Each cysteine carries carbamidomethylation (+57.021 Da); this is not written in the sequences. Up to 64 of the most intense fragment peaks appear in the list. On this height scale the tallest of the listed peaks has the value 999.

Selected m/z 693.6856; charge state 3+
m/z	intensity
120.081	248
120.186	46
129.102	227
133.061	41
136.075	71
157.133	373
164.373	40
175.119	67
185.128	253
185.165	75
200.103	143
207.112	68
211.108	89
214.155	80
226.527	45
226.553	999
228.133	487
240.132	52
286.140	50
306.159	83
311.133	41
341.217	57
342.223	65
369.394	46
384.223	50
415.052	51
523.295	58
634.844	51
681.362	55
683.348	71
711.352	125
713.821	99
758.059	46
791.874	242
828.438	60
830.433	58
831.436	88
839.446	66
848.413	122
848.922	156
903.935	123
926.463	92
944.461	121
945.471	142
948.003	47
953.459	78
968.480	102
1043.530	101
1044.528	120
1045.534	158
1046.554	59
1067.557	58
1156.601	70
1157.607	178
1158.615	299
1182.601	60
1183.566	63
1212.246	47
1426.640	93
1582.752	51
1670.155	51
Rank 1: ALAQLGVEN[+0.9840]DVEKYIEMR, probability 85%
Error: -0.2 ppm; Explained intensity: 33%; Bonds covered: 11 of 17; Source protein: Transketolase (CBS1_07350, A0AAE5XBJ7); Taxon: Fervidobacterium changbaicum; Observed mass: 2078.035 Da; Stretches of unproven order: A1-L2, A3-Q4, G6-V7, E8-N9, Y14-E16
Explained peaks: imm(Y) (136.08); a2 (157.13); y1 (175.12); b2 (185.13); internal GVE (286.14); y2 (306.16); b4 (384.22); y5 (711.35); y11++ (713.82); y13++ (791.87); y6 (839.45); y14++ (848.41); y14++ 13C (848.92); y15-NH3++ (903.94); b17-NH3++ (944.46); y7 (968.48); y8 (1067.56); y9 (1182.60); y11 (1426.64); y13 (1582.75)

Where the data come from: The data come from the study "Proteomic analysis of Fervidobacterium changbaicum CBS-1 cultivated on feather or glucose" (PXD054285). The sample comes from Fervidobacterium changbaicum. Recorded for this sample: strain: CBS-1; genome: CP026721. Digestion enzyme: trypsin. Source instrument: Orbitrap Exploris 480.